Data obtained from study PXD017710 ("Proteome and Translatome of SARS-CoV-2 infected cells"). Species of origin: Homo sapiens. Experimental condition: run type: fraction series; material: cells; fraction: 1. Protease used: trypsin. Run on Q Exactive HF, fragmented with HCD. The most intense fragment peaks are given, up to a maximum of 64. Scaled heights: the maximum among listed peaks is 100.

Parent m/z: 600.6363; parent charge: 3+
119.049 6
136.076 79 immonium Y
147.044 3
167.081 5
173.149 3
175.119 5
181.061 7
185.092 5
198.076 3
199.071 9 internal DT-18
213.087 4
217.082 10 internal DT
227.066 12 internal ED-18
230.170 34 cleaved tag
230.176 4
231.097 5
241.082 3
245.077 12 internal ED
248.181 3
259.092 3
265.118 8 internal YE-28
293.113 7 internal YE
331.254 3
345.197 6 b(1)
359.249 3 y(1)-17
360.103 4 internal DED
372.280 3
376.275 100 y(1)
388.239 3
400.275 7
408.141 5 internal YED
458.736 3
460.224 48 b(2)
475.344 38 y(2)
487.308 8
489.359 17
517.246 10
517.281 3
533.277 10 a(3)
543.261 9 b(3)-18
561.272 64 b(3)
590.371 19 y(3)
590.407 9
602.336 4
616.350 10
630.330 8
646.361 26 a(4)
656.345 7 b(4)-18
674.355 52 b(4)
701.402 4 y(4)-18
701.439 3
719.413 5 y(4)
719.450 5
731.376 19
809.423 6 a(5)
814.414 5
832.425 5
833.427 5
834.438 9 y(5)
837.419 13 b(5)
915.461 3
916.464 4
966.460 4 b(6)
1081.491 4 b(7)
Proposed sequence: (tmt)-DDTIYEDEDVK(tmt)
Estimated probability: 99%
Theoretical neutral mass: 1798.8878 Da; Bonds covered: 10 of 10; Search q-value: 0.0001; Source protein: Cytochrome b-c1 complex subunit 7 (UQCRB, P14927); Species: Homo sapiens; Measured neutral mass: 1798.887 Da